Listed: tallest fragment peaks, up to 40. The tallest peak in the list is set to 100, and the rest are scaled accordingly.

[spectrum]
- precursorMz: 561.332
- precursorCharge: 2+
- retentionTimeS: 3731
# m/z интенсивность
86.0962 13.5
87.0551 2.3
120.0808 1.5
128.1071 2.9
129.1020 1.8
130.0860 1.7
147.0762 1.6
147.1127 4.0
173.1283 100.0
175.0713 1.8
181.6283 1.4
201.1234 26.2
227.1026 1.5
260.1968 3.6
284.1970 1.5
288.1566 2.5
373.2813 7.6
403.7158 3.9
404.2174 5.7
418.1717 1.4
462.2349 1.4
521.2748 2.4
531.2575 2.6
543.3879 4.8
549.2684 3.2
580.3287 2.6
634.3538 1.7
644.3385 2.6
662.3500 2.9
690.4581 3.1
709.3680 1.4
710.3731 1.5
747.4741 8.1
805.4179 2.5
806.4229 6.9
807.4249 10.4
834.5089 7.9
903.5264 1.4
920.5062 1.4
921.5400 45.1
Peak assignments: 147.1127 -> y1, 260.1968 -> y2, 373.2813 -> y3, 543.3879 -> y5, 690.4581 -> y6, 747.4741 -> y7, 834.5089 -> y8, 921.5400 -> y9, 201.1234 -> b2, 288.1566 -> b3, 129.1020 -> y1-H2O, 130.0860 -> y1-NH3, 903.5264 -> y9-H2O, 173.1283 -> a2, 147.0762 -> SS-CO internal, 175.0713 -> SS internal, 284.1970 -> GIL internal, 86.0962 -> imm L/I, 120.0808 -> imm F
Peptide matches:
1. SISSGFGILLK [firm, 99%]
Mods: none
Formula: C52H88N12O15
Bond coverage: 8 of 10
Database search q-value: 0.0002
Source protein: Mitochondrial phosphate carrier protein 3, mitochondrial (MPT3, Q9FMU6)
Location: 115-125
Protein's organism: Arabidopsis thaliana
Stretches of unproven order: S1-I2, G7-I8

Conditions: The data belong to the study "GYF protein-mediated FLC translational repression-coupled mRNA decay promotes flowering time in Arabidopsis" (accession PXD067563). The sample was prepared from Arabidopsis thaliana. Sample details: material: seedlings; time: 1 week old; genotype: wild type; treatment: GFP-Trap pull-down; extract: GFP-Trap immunoprecipitate, on-bead digest. The sample was digested using trypsin. The mass spectrometer used was Orbitrap Eclipse, with HCD as the fragmentation method.